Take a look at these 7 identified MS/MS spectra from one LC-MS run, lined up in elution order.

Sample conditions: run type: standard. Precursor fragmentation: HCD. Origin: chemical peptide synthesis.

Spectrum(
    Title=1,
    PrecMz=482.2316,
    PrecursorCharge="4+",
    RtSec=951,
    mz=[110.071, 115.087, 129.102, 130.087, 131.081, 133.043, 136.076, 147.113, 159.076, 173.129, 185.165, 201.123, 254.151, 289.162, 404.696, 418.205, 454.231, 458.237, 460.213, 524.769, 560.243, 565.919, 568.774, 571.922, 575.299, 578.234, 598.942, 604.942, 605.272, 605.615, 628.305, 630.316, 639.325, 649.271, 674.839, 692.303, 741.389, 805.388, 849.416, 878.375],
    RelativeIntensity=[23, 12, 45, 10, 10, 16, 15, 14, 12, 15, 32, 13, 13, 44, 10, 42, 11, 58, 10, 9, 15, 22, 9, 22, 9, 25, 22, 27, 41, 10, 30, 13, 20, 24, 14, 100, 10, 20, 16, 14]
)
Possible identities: {"LVEERHFHTQAC[+57.0215]EGGR": "secure"}
Mods: carbamidomethylation on C12; Formula: C80H124N28O26S; Neutral mass: 1924.897 Da
Peak annotations:
- H immonium, 110.071
- C(cam) immonium, 133.043
- a2, 185.165
- y3, 289.162
- y4, 418.205
- b8++, 524.769
- y14+++, 571.922
- b9++, 575.299
- y5, 578.234
- y15+++, 604.942
- y15+++ iso1, 605.272
- b10-H2O++, 630.316
- b10++, 639.325
- y6, 649.271
- b11++, 674.839
- y8, 878.375

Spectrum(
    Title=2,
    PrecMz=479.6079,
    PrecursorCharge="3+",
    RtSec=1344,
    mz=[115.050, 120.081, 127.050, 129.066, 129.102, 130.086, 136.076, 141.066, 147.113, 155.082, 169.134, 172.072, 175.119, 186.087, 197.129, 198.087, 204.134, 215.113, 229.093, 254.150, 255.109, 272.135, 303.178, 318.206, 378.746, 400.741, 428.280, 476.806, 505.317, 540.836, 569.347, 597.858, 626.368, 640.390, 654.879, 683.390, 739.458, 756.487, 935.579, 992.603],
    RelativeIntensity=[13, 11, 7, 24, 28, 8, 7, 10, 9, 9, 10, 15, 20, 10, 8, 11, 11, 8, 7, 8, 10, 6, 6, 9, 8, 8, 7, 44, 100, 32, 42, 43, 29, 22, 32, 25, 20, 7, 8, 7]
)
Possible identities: {"AGGGGGAGPVVVVRQR": "secure"}
Mods: none; Formula: C60H105N23O18; Neutral mass: 1435.802 Da
Peak annotations:
- internal GG, 115.050
- b2, 129.066
- internal GP, 155.082
- internal PV-CO, 169.134
- internal GGG, 172.072
- y1, 175.119
- b3, 186.087
- internal PV, 197.129
- internal GGGG, 229.093
- internal GPV, 254.150
- y2, 303.178
- y6++, 378.746
- y7++, 428.280
- y8++, 476.806
- y9++, 505.317
- y10++, 540.836
- y11++, 569.347
- y12++, 597.858
- y13++, 626.368
- y5-NH3, 640.390
- y14++, 654.879
- y15++, 683.390
- y6-NH3, 739.458
- y6, 756.487
- y8-NH3, 935.579
- y9-NH3, 992.603

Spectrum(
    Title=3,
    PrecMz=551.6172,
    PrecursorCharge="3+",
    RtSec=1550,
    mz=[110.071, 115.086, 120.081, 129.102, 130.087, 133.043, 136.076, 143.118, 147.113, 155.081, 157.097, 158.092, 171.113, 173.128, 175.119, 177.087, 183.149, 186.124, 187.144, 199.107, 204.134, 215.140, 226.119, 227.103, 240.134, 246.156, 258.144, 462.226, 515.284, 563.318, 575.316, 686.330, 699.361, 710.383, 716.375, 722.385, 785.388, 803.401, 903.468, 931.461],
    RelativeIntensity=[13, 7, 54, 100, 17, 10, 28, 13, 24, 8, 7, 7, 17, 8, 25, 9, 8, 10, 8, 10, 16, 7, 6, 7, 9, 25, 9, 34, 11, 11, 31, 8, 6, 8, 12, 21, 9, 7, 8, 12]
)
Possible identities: {"VGSRATSGSQFLSEAR": "secure"}
Mods: none; Formula: C68H113N23O25; Neutral mass: 1651.830 Da
Peak annotations:
- F immonium, 120.081
- a2, 129.102
- b2, 157.097
- y1-NH3, 158.092
- y1, 175.119
- b3-H2O, 226.119
- y2, 246.156
- y4, 462.226
- y5, 575.316
- b8, 716.375
- y6, 722.385
- b9-H2O, 785.388
- b9, 803.401
- a10, 903.468
- b10, 931.461

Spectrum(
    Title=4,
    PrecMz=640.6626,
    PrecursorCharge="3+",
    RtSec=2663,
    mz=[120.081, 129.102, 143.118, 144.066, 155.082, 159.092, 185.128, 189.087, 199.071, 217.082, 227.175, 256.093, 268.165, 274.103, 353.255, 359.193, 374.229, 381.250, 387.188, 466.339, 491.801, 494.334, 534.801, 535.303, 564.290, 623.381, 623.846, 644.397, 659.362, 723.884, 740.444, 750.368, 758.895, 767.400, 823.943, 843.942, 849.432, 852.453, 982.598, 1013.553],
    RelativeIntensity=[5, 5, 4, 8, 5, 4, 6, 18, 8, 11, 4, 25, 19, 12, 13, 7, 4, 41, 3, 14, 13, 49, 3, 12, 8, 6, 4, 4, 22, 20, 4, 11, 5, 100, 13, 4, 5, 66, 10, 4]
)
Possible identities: {"DTGLSEARIQVWFQNR": "secure"}
Mods: none; Formula: C84H130N26O26; Neutral mass: 1918.966 Da
Peak annotations:
- F immonium, 120.081
- W immonium, 159.092
- a2, 189.087
- b2-H2O, 199.071
- b2, 217.082
- b3-H2O, 256.093
- b3, 274.103
- a4, 359.193
- b4, 387.188
- y4, 564.290
- y9++, 623.846
- y10++, 659.362
- y11++, 723.884
- y5, 750.368
- y12++, 767.400
- y13++, 823.943
- y14-NH3++, 843.942
- y6, 849.432
- y14++, 852.453

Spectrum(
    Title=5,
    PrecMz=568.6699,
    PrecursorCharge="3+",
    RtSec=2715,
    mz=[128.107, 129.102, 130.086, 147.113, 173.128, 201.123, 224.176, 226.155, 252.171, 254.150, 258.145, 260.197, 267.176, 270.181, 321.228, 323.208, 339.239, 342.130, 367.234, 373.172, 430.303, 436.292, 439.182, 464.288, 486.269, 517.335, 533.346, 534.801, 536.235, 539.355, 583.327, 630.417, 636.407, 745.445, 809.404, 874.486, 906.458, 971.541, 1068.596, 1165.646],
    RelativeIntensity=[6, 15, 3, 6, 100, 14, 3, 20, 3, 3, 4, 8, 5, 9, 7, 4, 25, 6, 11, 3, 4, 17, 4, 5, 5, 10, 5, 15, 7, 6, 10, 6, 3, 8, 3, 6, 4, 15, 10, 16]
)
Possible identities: {"SIPKLPPPEDISGILK": "secure"}
Mods: none; Formula: C79H134N18O23; Neutral mass: 1702.988 Da
Peak annotations:
- y1-H2O, 129.102
- y1-NH3, 130.086
- y1, 147.113
- a2, 173.128
- b2, 201.123
- internal PK, 226.155
- internal ISG, 258.145
- y2, 260.197
- b5++, 270.181
- internal IPK, 339.239
- internal PED, 342.130
- b7++, 367.234
- internal DISG, 373.172
- y4, 430.303
- internal PKLP, 436.292
- internal PPED, 439.182
- y9++, 486.269
- y5, 517.335
- internal PKLPP, 533.346
- y10++, 534.801
- internal PPPED, 536.235
- b5, 539.355
- y11++, 583.327
- y6, 630.417
- b6, 636.407
- y7, 745.445
- y8, 874.486
- y9, 971.541
- y10, 1068.596
- y11, 1165.646

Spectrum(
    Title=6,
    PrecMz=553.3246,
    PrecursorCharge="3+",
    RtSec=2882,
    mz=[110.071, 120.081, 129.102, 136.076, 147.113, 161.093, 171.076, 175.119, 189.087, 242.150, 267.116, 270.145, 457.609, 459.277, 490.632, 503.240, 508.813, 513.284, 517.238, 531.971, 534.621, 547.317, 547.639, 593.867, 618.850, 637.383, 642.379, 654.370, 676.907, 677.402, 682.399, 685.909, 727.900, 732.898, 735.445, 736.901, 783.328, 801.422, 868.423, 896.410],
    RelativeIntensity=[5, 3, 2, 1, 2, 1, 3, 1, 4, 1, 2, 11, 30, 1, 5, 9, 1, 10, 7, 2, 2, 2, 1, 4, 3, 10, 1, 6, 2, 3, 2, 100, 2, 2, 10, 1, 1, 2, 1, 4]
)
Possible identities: {"STVPSGLVSSISRVLR": "probable"}
Mods: none; Formula: C71H128N22O23; Neutral mass: 1656.952 Da
Peak annotations:
- a2, 161.093
- b2-H2O, 171.076
- y1, 175.119
- b2, 189.087
- b3-H2O, 270.145
- y13+++, 457.609
- y8++, 459.277
- y14+++, 490.632
- y9++, 508.813
- parent-H2O+++, 547.317
- y11++, 593.867
- y12++, 637.383
- y13-H2O++, 676.907
- y13-NH3++, 677.402
- y13++, 685.909
- y14++, 735.445

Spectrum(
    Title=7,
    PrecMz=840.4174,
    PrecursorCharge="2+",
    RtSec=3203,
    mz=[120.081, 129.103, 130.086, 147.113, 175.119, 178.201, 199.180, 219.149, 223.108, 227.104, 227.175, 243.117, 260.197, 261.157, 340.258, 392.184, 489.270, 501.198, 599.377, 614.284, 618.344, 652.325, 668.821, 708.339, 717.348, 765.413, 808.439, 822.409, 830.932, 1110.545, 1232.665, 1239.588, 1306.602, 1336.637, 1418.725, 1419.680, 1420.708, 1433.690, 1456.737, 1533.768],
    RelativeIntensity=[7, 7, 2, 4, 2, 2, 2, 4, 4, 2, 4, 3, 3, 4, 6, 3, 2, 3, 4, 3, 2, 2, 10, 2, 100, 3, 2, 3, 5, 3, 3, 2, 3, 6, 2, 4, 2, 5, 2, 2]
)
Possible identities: {"FVPPESFC[+57.0215]ELWIR": "probable"}
Mods: carbamidomethylation on C8; Formula: C80H114N18O20S; Neutral mass: 1678.820 Da
Peak annotations:
- F immonium, 120.081
- y1, 175.119
- a2, 219.149
- internal PE, 227.104
- y10++, 668.821
- y11-H2O++, 708.339
- y11++, 717.348
- y8, 1110.545
- y9, 1239.588
- y10, 1336.637
- y11, 1433.690